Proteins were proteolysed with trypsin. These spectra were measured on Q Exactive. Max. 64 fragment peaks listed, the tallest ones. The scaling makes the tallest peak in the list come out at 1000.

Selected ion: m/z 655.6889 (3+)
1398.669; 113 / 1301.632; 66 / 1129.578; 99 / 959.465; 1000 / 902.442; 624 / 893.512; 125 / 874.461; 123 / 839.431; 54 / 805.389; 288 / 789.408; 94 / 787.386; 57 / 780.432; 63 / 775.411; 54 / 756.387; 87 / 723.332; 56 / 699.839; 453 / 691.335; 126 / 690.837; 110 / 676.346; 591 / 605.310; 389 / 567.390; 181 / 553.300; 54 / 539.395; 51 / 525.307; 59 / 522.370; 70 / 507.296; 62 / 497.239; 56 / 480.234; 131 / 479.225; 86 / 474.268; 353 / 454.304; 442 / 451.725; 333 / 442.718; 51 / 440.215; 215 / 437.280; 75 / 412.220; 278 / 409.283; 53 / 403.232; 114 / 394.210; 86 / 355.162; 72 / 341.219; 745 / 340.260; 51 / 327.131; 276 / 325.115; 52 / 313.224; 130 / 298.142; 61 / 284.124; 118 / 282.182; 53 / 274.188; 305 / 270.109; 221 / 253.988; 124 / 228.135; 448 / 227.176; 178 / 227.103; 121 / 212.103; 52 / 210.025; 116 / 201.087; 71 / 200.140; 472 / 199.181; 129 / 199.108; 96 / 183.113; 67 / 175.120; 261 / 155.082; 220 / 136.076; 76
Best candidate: NLLLLPGDGIGPEAMAEVR
Confidence: 0.99
Modified residues: none; Calculated mass: 1964.0401 Da; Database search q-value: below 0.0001; Order not fixed by the main ion series: N1-L2, P6-D8
Marked peaks: 959.465 -> y_9 | 341.219 -> b_3 | 902.442 -> y_8 | 676.346 -> y_6 | 200.140 -> a_2 | 699.839 -> y_14 2+ | 228.135 -> b_2 | 454.304 -> b_4 | 605.310 -> y_5 | 474.268 -> y_4 | 451.725 -> y_8 2+ | 274.188 -> y_2 | 805.389 -> y_7 | 327.131 -> internal PGDG | 175.120 -> y_1 | 270.109 -> internal PGD | 155.082 -> internal PG | 440.215 -> internal PGDGI | 567.390 -> b_5 | 227.176 -> internal LL | 480.234 -> y_9 2+ | 313.224 -> a_3 | 199.181 -> internal LL-CO | 691.335 -> y_14-H2O 2+ iso1 | 893.512 -> b_9 | 227.103 -> internal PE | 284.124 -> internal GPE | 403.232 -> y_3 | 1398.669 -> y_14 | 690.837 -> y_14-H2O 2+ | 1129.578 -> y_11 | 199.108 -> internal PE-CO | 756.387 -> y_15 2+ | 437.280 -> b_4-NH3 | 355.162 -> internal GPEA | 201.087 -> internal EA | 298.142 -> internal PEA | 787.386 -> y_7-H2O | 497.239 -> internal PGDGIG | 442.718 -> y_8-H2O 2+ | 539.395 -> a_5 | 340.260 -> internal LLL